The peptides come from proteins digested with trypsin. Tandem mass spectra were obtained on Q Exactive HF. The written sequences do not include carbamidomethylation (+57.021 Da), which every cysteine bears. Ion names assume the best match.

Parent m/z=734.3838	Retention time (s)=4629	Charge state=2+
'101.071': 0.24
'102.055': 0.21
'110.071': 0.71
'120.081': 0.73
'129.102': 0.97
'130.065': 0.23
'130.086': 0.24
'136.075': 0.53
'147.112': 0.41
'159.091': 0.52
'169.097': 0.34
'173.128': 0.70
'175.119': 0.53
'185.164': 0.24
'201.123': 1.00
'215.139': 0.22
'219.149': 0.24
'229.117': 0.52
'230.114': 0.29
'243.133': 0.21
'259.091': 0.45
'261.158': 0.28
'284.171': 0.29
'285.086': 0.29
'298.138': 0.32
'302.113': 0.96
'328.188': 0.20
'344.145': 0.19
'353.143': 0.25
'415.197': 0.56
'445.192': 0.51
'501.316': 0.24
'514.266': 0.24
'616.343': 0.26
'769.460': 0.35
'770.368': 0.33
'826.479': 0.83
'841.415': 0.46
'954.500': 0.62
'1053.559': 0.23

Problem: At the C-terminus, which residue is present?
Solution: Lysine, symbol K.

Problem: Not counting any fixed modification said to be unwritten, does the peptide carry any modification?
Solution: No modifications to list.

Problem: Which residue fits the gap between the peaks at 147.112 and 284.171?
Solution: gap=137.059; residue=histidine (H); residue mass=137.059

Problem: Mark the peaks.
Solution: 101.071: Imm-Q; 102.055: Imm-E; 110.071: Imm-H; 129.102: y1-H2O; 130.086: y1-NH3; 147.112: y1; 159.091: Imm-W; 284.171: y2; 302.113: b2; 328.188: internal DLV; 415.197: b3; 514.266: b4; 770.368: y7; 841.415: y8; 954.500: b9; 1053.559: y10

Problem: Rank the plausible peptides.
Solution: WDLVLAGQATEHK
Estimated confidence: 99%

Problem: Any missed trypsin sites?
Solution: None.

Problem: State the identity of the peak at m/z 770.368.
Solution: The peak at m/z 770.368 is assigned to y7, which represents the last 7 residues (GQATEHK), charge 1+.

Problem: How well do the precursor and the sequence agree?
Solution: A theoretical m/z of 734.3832 puts the error at +0.9 ppm.